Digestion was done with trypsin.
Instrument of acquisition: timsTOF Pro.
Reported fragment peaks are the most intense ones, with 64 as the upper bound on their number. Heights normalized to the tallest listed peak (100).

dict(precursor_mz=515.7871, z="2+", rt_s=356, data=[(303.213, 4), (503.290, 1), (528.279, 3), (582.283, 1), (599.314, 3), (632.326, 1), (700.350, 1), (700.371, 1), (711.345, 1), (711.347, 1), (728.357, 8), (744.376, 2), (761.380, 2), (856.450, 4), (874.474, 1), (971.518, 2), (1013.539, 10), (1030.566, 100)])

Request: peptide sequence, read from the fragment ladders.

At charge 2+, a precursor m/z of 515.7871 gives a neutral mass of 1029.560 Da.

y ladder (C-terminus first), start = water + proton (19.018):
y2 303.213: +284.195 = a mass that would fit K + R
y4 503.290: +200.077 = a mass that would fit A + E
y5 632.326: +129.036 = E
y6 761.380: +129.054 = E
y7 874.474: +113.094 = L/I
Step from the final y ion to the whole peptide (MH+): 156.09 = R

Reading from the N-terminal end, the b series starts at a proton (1.007):
b ion 528.279: +527.272 = a gap, left open
b ion 599.314: +71.035 = A
b ion 728.357: +129.043 = E
b ion 856.450: +128.093 = K
Last b -> MH+ - H2O (whole peptide): 156.11 = R

The matched peptide reads RIEEAEKR and has a calculated mass of 1029.557 Da. The mass differences alone cannot distinguish L from I.

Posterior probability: 0.99
Fragment annotation:
303.213,y2
503.290,y4
632.326,y5
761.380,y6
874.474,y7
528.279,b4
599.314,b5
728.357,b6
856.450,b7
582.283,b5-NH3
1030.566,prec